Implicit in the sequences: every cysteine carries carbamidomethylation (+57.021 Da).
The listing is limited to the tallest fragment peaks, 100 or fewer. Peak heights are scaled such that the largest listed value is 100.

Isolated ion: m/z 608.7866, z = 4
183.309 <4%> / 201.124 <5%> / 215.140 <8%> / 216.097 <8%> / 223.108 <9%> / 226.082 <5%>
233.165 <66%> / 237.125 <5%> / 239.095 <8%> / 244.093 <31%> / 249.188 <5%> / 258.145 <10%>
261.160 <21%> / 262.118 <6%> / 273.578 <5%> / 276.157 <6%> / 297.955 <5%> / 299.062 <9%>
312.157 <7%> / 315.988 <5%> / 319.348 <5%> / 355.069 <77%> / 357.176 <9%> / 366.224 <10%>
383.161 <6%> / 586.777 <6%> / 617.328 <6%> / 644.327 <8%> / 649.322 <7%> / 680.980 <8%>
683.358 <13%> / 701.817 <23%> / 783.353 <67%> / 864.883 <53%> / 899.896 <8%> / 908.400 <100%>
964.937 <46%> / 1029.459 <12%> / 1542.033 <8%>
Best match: LFNELSYYTEHYRSHSEEK
Confidence in the match: secure, 99%
Molecular formula: C109H154N28O36; Mass error: +3.8 ppm; Explained intensity: 70%; Taxon: Homo sapiens
Interpreted peaks: 276.157 y2; 586.777 y9++; 701.817 y11++; 783.353 y12++; 864.883 y13++; 908.400 y14++; 964.937 y15++; 1029.459 y16++; 261.160 b2; 617.328 b5; 258.145 y2-H2O; 899.896 y14-NH3++; 233.165 a2; 201.124 internal LS; 216.097 internal NE-CO; 226.082 internal NE-H2O; 244.093 internal NE; 262.118 internal FN; 357.176 internal NEL

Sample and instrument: Sample origin: Homo sapiens. Conditions of this sample: strain: U2OS; extract: His10-SUMO-2 conjugate purification (denaturing). Digest: trypsin. MS2 fragmentation method: HCD.